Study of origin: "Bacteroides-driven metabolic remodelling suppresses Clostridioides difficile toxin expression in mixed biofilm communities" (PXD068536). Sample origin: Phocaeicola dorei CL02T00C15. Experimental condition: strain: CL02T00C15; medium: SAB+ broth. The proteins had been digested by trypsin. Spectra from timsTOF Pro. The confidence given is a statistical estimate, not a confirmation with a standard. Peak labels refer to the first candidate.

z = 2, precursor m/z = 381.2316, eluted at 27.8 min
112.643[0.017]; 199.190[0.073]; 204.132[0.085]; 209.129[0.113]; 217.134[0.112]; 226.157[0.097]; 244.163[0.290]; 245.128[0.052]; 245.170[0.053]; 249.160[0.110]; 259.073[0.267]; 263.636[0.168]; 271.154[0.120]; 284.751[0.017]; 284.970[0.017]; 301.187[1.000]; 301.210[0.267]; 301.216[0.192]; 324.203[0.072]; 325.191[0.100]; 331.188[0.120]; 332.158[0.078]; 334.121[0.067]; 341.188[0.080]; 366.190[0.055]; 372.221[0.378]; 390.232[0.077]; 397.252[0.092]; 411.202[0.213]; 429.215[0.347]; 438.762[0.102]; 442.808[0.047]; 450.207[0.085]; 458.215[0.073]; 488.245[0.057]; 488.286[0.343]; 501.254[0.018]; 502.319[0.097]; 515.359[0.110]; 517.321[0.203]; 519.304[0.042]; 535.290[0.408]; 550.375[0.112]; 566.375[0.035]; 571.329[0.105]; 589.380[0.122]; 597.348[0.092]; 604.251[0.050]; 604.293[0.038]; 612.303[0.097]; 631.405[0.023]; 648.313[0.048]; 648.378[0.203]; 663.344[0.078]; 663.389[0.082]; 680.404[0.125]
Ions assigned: 204.132 = y2 +GK, 301.187 = y3 +P, 372.221 = y4 +A, 535.290 = y5 +Y, 648.378 = y6 +L, 390.232 = b3 +ILY, 597.348 = b6-H2O, 332.158 = int YAP
ID: ILYAPGK - confident, 98%
Elemental formula: C37H60N8O9
Monoisotopic mass: 760.4483 Da
Intensity explained: 31%